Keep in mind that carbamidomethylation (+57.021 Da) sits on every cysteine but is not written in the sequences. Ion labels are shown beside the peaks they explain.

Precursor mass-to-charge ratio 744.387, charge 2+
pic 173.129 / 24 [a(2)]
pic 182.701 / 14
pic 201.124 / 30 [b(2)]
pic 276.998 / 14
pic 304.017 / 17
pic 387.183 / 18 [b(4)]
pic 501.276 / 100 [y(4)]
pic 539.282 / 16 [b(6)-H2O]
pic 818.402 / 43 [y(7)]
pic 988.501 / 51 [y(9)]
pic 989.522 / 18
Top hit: SLADLGITTDPQTR, very likely, 90%
Modified residues: none | Calculated monoisotopic mass: 1486.7627 Da | Matched intensity: 82% | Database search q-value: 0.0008 | Precursor neutral mass: 1486.759 Da

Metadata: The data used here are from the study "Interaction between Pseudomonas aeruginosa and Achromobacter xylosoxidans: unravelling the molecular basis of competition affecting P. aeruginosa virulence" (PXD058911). Species in the dataset: Pseudomonas aeruginosa and Achromobacter xylosoxidans. Enzyme: trypsin. Acquisition instrument: Q Exactive HF.